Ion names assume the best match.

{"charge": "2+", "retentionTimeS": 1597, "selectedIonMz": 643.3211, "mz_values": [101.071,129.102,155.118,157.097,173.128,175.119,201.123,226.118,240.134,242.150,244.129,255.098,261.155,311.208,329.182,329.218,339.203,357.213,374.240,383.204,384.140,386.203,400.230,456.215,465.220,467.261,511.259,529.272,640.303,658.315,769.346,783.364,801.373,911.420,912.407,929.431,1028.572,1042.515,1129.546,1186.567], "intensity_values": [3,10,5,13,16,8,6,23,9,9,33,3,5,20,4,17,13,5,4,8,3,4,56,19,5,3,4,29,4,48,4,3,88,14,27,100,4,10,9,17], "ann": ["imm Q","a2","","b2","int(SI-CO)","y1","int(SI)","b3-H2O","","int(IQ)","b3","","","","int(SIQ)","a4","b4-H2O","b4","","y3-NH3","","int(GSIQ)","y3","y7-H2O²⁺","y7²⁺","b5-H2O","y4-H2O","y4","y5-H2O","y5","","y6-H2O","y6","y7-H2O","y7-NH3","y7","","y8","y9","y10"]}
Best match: VGSIQE(me)EEPQR [90%]
Mods: methylation on E6; Monoisotopic mass: 1284.6310 Da; Mass error: -2.6 ppm; Intensity explained: 91%; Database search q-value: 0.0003

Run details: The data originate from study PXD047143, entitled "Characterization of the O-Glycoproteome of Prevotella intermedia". Taxon: Prevotella intermedia ATCC 25611 = DSM 20706. Conditions of this sample: strain: ATCC 25611. Digestion of the proteins employed trypsin. MS instrument: Orbitrap Fusion Lumos.